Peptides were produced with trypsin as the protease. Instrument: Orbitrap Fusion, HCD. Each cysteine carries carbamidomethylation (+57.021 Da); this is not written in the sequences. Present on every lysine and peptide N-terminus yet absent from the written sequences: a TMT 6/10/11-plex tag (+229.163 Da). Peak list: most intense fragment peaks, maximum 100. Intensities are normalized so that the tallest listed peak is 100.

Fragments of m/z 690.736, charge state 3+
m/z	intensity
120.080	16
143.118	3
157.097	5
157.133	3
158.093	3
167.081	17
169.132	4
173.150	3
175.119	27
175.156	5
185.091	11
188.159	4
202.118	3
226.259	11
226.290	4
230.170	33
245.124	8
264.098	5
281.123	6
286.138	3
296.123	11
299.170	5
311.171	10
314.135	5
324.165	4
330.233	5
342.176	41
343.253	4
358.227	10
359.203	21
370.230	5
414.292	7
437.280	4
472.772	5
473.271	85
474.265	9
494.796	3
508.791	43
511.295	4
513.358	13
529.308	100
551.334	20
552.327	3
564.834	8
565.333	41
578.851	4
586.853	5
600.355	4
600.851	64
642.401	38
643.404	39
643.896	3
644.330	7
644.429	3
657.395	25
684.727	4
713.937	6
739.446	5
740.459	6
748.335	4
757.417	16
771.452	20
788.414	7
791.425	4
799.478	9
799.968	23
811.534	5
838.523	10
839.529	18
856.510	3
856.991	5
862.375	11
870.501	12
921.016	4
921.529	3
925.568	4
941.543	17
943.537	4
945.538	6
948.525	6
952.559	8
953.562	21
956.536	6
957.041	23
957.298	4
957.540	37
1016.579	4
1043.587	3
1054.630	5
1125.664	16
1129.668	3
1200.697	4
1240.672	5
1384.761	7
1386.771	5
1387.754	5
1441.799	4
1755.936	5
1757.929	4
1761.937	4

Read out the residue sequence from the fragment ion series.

Precursor at m/z 690.736 and 3+, hence neutral mass 2069.186 Da.

For the y series, read from the C-terminus and start from water plus a proton (19.018):
y1 175.119: +156.101 = R
y3 359.203: +184.084 = a gap (could be P + S, in either order)
y5 529.308: +170.105 = a gap (could be A + V, or G + L/I, in either order)
y6 644.330: +115.022 = D
y7 757.417: +113.087 = L/I
y8 870.501: +113.084 = L/I
y9 941.543: +71.042 = A
y10 1054.630: +113.087 = L/I
y11 1125.664: +71.034 = A
y12 1240.672: +115.008 = D
The last y ion falls 829.52 short of MH+, which corresponds to a gap, left open

Reading from the N-terminal end, the b series starts at a proton (1.007):
b1 358.227: +357.220 = Q with the terminal +229.16
b? 945.538: +587.311 = a gap, left open
b? 1016.579: +71.041 = A
b? 1129.668: +113.089 = L/I
b? 1200.697: +71.029 = A

The complement of y 1240.672 lies 472.30 from b 358.227: a gap (could be D + K(+229.16), in either order)

Reading, N- to C-terminus: Q<472.30>DALALLD<170.105><184.084>R (unresolved stretches are given as masses). L is written for L/I.

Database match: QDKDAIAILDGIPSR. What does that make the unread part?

472.30: DK(tmt), 472.285 by calculation
170.105: GI, 170.106 by calculation
184.084: PS, 184.085 by calculation
Whole peptide: calculated 2069.189 Da, measured 2069.186.

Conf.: 0.99
Peaks accounted for: {"529.308": "y(5)", "473.271": "b(4)++", "600.851": "b(7)++", "508.791": "b(5)++", "565.333": "b(6)++", "342.176": "y(3)-NH3", "230.170": "intact tag", "175.119": "y(1)", "657.395": "b(8)++", "799.968": "b(11)++", "359.203": "y(3)", "771.452": "b(10)++", "941.543": "y(9)", "167.081": "internal PS-H2O", "757.417": "y(7)", "1125.664": "y(11)", "870.501": "y(8)", "185.091": "internal PS", "358.227": "b(1)", "799.478": "y(13)++", "245.124": "y(2)-NH3", "644.330": "y(6)", "713.937": "b(9)++", "945.538": "b(4)", "1054.630": "y(10)", "157.097": "internal PS-CO", "330.233": "a(1)", "856.991": "y(14)++", "1240.672": "y(12)", "684.727": "prec-H2O+++", "1016.579": "b(5)", "511.295": "y(5)-H2O", "1200.697": "b(7)", "1129.668": "b(6)", "286.138": "internal LDG", "856.510": "b(12)++", "158.093": "y(1)-NH3"}